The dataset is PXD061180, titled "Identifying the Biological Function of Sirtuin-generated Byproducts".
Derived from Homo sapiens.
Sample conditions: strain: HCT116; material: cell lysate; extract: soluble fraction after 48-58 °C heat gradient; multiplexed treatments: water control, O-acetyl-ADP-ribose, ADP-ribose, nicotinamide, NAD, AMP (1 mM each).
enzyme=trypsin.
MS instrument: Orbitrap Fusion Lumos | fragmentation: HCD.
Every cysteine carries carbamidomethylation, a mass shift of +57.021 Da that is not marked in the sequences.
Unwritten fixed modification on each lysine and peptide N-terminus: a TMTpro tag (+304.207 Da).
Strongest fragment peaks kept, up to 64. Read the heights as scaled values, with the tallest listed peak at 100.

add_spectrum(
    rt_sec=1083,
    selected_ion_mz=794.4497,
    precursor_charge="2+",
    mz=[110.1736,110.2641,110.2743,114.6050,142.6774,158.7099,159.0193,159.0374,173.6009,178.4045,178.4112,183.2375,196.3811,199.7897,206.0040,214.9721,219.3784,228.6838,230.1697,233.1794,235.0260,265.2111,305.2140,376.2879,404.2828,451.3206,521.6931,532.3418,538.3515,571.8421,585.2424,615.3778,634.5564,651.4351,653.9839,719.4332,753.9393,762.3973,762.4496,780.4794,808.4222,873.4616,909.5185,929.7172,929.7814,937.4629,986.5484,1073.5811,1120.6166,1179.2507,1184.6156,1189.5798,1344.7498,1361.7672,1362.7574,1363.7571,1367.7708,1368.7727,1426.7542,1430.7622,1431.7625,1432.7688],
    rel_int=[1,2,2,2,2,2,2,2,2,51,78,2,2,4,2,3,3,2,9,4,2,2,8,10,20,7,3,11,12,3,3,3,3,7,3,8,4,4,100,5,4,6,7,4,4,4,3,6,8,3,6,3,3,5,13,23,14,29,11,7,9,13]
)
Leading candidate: VQM[+15.9949]EELSK (0.99)
Mass error: +0.9 ppm
Backbone bonds with an ion: 7 of 7
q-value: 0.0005
Protein: Plectin (PLEC, Q15149)
Protein's organism: Homo sapiens
Order not shown by the fragments: none
Fragment ions: 762.4496 (prec-CH4SO++), 404.2828 (b1), 538.3515 (y2), 532.3418 (b2), 376.2879 (a1), 1120.6166 (y7-CH4SO), 305.2140 (tag ion), 651.4351 (y3), 909.5185 (y5), 451.3206 (y1), 873.4616 (b5-CH4SO), 1073.5811 (b7-CH4SO), 1184.6156 (y7), 780.4794 (y4), 937.4629 (b5), 808.4222 (b4), 615.3778 (b3-CH4SO), 986.5484 (b6-CH4SO)